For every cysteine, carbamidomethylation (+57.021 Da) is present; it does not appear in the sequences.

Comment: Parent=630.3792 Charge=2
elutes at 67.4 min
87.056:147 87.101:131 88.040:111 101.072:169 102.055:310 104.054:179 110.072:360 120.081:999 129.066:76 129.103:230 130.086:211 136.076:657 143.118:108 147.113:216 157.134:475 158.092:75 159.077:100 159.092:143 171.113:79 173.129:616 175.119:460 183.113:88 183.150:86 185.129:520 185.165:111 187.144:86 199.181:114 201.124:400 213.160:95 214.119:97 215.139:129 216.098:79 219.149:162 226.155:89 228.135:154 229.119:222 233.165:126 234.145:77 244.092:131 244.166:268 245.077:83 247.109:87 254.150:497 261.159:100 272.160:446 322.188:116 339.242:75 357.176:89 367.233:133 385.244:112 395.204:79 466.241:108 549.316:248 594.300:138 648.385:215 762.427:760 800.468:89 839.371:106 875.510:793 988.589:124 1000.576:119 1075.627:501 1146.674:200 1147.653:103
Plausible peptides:
* IASILNVNIFR | more likely than not, 75%
* IASILNVNLFR | less likely, 20%
I/L variants: identical fragment masses.
Precursor neutral mass: 1258.744 Da
Annotated peaks (first sequence): 87.06: Imm-N, 120.08: Imm-F, 157.13: a2, 158.09: y1-NH3, 159.08: int AS, 173.13: int SI-CO, 175.12: y1, 183.11: int SI-H2O, 185.13: b2, 201.12: int SI, 214.12: int NV, 228.14: int LN, 233.17: int IF-CO, 244.17: a3, 254.15: b3-H2O, 261.16: int IF, 272.16: b3, 322.19: y2, 367.23: b4-H2O, 385.24: b4, 549.32: y4, 648.39: y5, 762.43: y6, 875.51: y7, 988.59: y8, 1075.63: y9, 1146.67: y10

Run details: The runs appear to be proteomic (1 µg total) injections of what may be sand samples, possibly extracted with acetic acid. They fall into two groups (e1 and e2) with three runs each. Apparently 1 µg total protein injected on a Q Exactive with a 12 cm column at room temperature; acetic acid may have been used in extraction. Digestion enzyme: trypsin. MS/MS fragmentation: HCD.